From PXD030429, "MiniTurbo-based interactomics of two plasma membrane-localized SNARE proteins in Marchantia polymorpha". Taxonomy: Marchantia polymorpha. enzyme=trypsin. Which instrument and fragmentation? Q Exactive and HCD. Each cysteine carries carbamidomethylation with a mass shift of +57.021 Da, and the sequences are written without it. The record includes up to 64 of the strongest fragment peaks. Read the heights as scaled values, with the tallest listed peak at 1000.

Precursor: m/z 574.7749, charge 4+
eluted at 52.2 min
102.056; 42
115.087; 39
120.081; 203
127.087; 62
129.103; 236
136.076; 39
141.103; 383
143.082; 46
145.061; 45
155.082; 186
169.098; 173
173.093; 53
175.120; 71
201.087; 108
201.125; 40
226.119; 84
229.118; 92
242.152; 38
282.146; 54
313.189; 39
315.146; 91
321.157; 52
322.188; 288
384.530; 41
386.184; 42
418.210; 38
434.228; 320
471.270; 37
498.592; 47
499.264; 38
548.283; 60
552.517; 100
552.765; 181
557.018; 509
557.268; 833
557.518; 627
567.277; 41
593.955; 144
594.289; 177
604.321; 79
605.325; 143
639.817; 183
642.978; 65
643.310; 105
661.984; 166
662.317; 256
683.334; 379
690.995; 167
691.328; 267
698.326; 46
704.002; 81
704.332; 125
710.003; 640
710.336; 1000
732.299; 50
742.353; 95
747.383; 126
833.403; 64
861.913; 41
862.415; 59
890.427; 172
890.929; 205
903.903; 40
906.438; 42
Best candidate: APGSGFGGGDKSGAPGEYRPEFR 99%
Elemental formula: C100H146N30O33 | Share of listed intensity explained: 78% | Bond coverage: 15 of 22 | Protein: Plectin/eS10 N-terminal domain-containing protein (AXG93_773s1910, A0A176WA08) | Position in protein: 149-171 | Species: Marchantia polymorpha | Neutral mass: 2295.070 Da | Stretches of unproven order: G9-D10, G13-E17, Y18-R19, P20-E21
Identified fragments: Imm-E at 102.056 | Imm-F at 120.081 | Imm-Y at 136.076 | a2 at 141.103 | b2 at 169.098 | y1 at 175.120 | b3 at 226.119 | y2 at 322.188 | y6++ at 434.228 | y13+++ at 498.592 | y4 at 548.283 | y22++++ at 557.018 | y22++++ iso1 at 557.268 | y22++++ iso2 at 557.518 | y9-NH3++ at 567.277 | y17+++ at 593.955 | y17+++ iso1 at 594.289 | y11++ at 639.817 | y18+++ at 642.978 | y18+++ iso1 at 643.310 | y19+++ at 661.984 | y19+++ iso1 at 662.317 | y12++ at 683.334 | y20+++ at 690.995 | y20+++ iso1 at 691.328 | y21+++ at 710.003 | y21+++ iso1 at 710.336 | y22+++ at 742.353 | y13++ at 747.383 | y15++ at 833.403 | y16++ at 861.913 | y16++ iso1 at 862.415 | y17++ at 890.427 | y17++ iso1 at 890.929